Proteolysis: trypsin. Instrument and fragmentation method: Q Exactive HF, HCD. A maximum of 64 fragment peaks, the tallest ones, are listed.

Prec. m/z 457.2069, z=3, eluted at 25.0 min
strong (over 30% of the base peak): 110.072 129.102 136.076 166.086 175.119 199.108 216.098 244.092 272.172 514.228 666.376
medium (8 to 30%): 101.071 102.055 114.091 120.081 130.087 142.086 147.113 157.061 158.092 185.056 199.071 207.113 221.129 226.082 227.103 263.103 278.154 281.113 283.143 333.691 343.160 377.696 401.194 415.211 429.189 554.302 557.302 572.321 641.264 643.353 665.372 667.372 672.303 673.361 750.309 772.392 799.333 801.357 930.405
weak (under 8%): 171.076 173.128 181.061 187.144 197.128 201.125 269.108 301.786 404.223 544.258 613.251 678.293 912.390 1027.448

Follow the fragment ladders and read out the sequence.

At charge 3+, a precursor m/z of 457.2069 gives a neutral mass of 1368.599 Da.

y fragments, read from the C-terminus, starting with one water and one proton (19.018):
y1 147.113: +128.095 = K
y2 278.154: +131.041 = M
y3 415.211: +137.057 = H
y4 544.258: +129.047 = E
y5 672.303: +128.045 = Q
y6 801.357: +129.054 = E
y7 930.405: +129.048 = E
y8 1027.448: +97.043 = P
Intact peptide (MH+) less the final y ion: 342.16 = a gap (residues unknown)

b series, read from the N-terminus, starting from a proton (1.007):
b2 244.092: +243.085 = a gap that could be D + Q, or E + N, or G + W
b3 343.160: +99.068 = V

Partial sequence: <gap 243.085>VPEEQEHMK.

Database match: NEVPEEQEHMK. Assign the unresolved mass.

The gap of 243.085 is NE, calculated 243.086.
Peptide mass: 1368.598 Da (calculated).

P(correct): 99%
Peak assignments:
514.228,y8++
110.072,imm H
129.102,y1-H2O+
216.098,a2+
244.092,b2+
147.113,y1+
930.405,y7+
102.055,imm E
226.082,b2-H2O+
801.357,y6+
130.087,y1-NH3+
343.160,b3+
278.154,y2+
415.211,y3+
101.071,imm Q
672.303,y5+
544.258,y4+
1027.448,y8+
912.390,y7-H2O+